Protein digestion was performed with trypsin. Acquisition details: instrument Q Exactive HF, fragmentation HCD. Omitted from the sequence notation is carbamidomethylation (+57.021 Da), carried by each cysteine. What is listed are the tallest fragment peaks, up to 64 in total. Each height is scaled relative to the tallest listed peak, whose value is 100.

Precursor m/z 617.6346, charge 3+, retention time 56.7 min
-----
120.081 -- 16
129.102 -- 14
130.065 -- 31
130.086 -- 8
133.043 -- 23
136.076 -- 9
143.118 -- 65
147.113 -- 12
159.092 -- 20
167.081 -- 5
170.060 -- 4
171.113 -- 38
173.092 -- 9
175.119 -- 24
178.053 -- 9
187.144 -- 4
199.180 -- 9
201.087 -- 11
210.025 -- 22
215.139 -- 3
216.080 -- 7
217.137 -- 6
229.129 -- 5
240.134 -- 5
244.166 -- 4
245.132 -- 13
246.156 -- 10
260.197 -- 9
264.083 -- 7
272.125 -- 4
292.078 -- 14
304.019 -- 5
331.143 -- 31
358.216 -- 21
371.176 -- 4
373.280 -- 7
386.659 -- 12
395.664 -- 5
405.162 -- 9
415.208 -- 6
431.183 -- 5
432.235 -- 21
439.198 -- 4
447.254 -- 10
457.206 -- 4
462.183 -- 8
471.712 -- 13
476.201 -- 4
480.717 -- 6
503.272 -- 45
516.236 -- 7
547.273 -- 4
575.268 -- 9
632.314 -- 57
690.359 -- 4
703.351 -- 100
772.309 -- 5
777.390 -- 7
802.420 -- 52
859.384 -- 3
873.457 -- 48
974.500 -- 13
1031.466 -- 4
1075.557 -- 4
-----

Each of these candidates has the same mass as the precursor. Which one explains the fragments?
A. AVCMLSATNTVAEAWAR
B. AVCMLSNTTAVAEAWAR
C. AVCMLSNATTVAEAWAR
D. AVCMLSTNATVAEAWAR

It's B: AVCMLSNTTAVAEAWAR.

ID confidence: confident, 99%
Fragment ions:
133.043: imm(C(cam))
143.118: a2
159.092: imm(W)
171.113: b2
173.092: int. TA
175.119: y1
201.087: int. AE
217.137: int. ML-CO
229.129: y2-NH3
245.132: int. ML
246.156: y2
264.083: int. CM-CO
272.125: int. AEA
292.078: int. CM
331.143: b3
405.162: int. CML
415.208: y3-NH3
432.235: y3
462.183: b4
503.272: y4
547.273: a5
575.268: b5
632.314: y5
703.351: y6
802.420: y7
859.384: b8-H2O
873.457: y8
974.500: y9
1031.466: b10-H2O
1075.557: y10